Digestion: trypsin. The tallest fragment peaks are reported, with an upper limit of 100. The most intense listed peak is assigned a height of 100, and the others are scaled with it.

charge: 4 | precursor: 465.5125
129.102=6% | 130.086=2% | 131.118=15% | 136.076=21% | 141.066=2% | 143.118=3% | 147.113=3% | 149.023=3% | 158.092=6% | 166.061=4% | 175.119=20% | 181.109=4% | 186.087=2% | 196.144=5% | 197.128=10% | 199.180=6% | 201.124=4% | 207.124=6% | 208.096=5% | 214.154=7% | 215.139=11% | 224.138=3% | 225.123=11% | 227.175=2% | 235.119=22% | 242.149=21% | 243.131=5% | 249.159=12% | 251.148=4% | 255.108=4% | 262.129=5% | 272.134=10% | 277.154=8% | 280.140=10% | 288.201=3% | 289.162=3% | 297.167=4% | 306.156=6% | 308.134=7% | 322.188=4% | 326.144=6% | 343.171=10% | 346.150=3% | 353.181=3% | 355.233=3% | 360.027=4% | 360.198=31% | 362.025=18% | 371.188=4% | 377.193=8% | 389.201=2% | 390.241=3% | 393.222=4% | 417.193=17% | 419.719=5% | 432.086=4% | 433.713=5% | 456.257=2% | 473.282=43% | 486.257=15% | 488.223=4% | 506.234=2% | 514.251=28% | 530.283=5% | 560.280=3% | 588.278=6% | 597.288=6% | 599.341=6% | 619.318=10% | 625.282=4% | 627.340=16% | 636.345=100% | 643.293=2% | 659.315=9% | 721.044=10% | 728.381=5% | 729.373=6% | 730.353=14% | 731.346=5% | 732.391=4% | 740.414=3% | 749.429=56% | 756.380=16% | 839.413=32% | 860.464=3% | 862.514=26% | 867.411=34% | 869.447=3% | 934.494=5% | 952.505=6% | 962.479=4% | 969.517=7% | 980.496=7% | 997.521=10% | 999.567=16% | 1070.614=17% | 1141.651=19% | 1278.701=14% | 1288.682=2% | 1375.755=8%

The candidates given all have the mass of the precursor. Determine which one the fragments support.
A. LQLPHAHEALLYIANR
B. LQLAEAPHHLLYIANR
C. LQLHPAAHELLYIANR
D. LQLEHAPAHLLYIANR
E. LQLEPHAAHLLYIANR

Chosen: E (LQLEPHAAHLLYIANR). Matches (b and y ions) = 10 for A, 12 for B, 10 for C, 14 for D and 16 for E.

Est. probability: 0.99
Identified fragments: y1 (175.119), y2 (289.162), y3 (360.198), y4 (473.282), y5 (636.345), y6 (749.429), y7 (862.514), y8 (999.567), y9 (1070.614), y10 (1141.651), y11 (1278.701), y12 (1375.755), b2 (242.149), b3 (355.233), b8 (860.464), b9 (997.521), y1-17 (158.092), y2-17 (272.134), y3-17 (343.171), y4-17 (456.257), y5-17 (619.318), b2-18 (224.138), b2-17 (225.123), b9-17 (980.496), a2 (214.154), internal AN (186.087), internal LL-28 (199.180), internal PH-28 (207.124), internal LE-28 (215.139), internal LL (227.175), internal PH (235.119), internal LE (243.131), internal LY-28 (249.159), internal HL (251.148), internal LY (277.154), internal HAA (280.140), internal PHA (306.156), internal AHL (322.188), internal PHAA (377.193), internal LLY (390.241), internal AAHL (393.222), internal PHAAH (514.251), internal PHAAHL (627.340), imm(Y) (136.076)